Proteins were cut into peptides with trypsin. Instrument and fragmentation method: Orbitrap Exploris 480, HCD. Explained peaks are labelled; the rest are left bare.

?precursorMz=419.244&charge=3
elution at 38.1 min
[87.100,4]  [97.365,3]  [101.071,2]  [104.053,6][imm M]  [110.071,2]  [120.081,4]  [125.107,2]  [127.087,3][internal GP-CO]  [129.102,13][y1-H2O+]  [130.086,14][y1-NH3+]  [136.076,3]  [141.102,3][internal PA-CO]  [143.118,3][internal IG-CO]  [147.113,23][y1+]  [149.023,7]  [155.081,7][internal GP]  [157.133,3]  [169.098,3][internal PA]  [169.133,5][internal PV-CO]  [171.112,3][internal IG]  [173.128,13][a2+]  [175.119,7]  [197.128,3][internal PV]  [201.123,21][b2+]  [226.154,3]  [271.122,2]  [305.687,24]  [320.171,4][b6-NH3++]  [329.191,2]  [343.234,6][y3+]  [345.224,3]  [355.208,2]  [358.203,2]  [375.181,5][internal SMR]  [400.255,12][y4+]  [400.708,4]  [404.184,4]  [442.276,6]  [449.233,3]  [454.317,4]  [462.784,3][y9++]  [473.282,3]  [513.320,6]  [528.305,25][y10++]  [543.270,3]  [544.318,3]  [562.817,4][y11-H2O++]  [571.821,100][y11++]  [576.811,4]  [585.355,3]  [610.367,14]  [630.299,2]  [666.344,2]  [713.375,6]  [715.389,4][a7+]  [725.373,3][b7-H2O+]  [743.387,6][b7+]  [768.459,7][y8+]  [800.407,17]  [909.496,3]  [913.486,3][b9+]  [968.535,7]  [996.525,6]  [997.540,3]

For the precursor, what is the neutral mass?
Applying (m/z − 1.00728) × 3 yields 1254.710 Da.

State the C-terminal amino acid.
K (lysine).

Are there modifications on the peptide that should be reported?
No modifications to list.

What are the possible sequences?
LSMRPASIGPVK 99%